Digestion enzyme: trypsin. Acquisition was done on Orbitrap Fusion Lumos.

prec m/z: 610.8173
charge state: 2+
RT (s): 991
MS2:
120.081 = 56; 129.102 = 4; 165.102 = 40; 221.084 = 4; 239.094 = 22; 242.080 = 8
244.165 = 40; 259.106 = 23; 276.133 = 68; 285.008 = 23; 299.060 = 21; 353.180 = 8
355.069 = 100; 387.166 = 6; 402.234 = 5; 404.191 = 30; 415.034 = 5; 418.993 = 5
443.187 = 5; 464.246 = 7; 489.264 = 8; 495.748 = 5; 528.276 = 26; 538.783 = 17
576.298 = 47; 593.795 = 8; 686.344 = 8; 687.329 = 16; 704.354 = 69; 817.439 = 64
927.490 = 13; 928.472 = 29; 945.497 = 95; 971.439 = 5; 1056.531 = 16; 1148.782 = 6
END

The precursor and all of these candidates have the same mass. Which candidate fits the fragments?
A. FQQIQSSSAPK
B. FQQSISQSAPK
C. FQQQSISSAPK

Answer: A

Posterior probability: 0.99
Explained peaks:
120.081,F immonium
129.102,y1-H2O
244.165,y2
259.106,b2-NH3
276.133,b2
387.166,b3-NH3
402.234,y4
404.191,b3
464.246,y9-H2O++
489.264,y5
528.276,y10-H2O++
576.298,y6
686.344,y7-H2O
687.329,y7-NH3
704.354,y7
817.439,y8
927.490,y9-H2O
928.472,y9-NH3
945.497,y9